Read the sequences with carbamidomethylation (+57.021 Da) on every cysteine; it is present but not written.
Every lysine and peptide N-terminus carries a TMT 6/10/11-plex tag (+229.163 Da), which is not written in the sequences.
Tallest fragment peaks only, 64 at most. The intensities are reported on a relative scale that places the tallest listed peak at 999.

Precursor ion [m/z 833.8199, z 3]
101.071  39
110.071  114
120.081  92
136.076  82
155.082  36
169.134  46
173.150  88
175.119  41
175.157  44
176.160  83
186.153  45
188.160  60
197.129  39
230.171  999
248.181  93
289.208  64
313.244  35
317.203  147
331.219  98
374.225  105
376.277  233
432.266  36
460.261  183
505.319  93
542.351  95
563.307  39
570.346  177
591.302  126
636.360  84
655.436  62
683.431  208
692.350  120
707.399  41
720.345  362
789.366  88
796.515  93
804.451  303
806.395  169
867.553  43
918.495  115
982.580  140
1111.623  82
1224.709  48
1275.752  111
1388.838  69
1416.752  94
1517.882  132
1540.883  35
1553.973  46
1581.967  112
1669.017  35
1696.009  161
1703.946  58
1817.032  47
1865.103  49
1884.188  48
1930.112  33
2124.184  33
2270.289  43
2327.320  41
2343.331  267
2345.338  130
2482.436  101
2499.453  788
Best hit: SGPVILADEIKNPAMEK
Estimated confidence: 99%
PTMs: only the fixed ones
Molecular formula: C103[13C]12H194N23[15N]3O32S
Calculated mass: 2498.4387 Da
Precursor mass error: -0.3 ppm
From protein: Arfaptin-1 (ARFIP1, P53367)
Protein positions: 108-124
Taxon: Homo sapiens
Order taken from the database: P3-V4
Fragment assignments:
ion	m/z
y1	376.277
y2	505.319
y3	636.360
y4	707.399
y5	804.451
y6	918.495
y7	1275.752
y8	1388.838
y9	1517.882
y11	1703.946
y12	1817.032
y13	1930.112
b1	317.203
b2	374.225
b4	570.346
b5	683.431
b6	796.515
b7	867.553
b8	982.580
b9	1111.623
b10	1224.709
b11	1581.967
b12	1696.009
b16	2124.184
a1	289.208
a4	542.351
a5	655.436
a11	1553.973
precursor	2499.453
tag ion	230.171

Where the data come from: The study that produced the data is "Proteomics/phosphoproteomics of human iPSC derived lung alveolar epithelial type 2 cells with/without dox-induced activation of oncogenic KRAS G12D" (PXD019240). Sample: Homo sapiens. Experimental condition: strain: iPSC line with NKX2-1 GFP and SFTPC tdTomato reporters; material: iPSC-derived alveolar epithelial type 2 cells; genotype: doxycycline-inducible KRAS G12D in AAVS1; extract: whole proteome; tmt mix: doxycycline vs vehicle. The proteins underwent trypsin digestion. Measured on Q Exactive HF-X. The software merged each recognised isotope cluster into one peak at charge 1.